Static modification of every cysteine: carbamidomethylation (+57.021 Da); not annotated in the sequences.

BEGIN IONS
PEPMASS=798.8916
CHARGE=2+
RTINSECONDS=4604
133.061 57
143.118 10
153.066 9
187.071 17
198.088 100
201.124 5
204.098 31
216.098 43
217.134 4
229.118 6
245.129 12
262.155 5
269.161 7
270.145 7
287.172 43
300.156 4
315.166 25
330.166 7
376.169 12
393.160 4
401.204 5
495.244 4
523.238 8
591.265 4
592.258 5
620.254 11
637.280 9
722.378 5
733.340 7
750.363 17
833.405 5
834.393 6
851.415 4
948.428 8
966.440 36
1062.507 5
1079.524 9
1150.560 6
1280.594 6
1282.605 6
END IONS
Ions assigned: [(133.061, "y1"), (187.071, "y2-NH3"), (198.088, "b3-H2O"), (201.124, "int DL-CO"), (204.098, "y2"), (216.098, "b3"), (217.134, "int PF-CO"), (229.118, "int DL"), (245.129, "int PF"), (287.172, "a4"), (300.156, "y3-NH3"), (315.166, "b4"), (330.166, "int LTD"), (376.169, "int PFM"), (393.160, "int MFN"), (401.204, "int TDLA"), (523.238, "int PFMF"), (637.280, "int PFMFN"), (750.363, "int PFMFNL"), (1280.594, "b12"), (1282.605, "y11")]
Call: GSAVPFMFNLTDLAN, probability 90%
Elemental formula: C72H109N17O22S
Theoretical neutral mass: 1595.7654 Da
Protein: Prohibitin (phb, P72754)
Position in protein: 268-282
Species: Synechocystis sp.
Stretches of unproven order: G1-A3, P5-D12

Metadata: Source species: Synechocystis sp. PCC 6803 substr. GT-I. The study asks why oscillating transcription under day-night cycles does not translate into oscillating protein levels in cyanobacteria. Synechocystis sp. PCC 6803 was grown in a turbidostat photobioreactor under an artificial sinusoidal day-night light regime and sampled at five diurnal time points in duplicate. The runs are the shotgun proteomics layer of a transcriptome, translatome and proteome comparison. Digested with trypsin. The mass spectrometer used was Q Exactive HF, with HCD as the fragmentation method.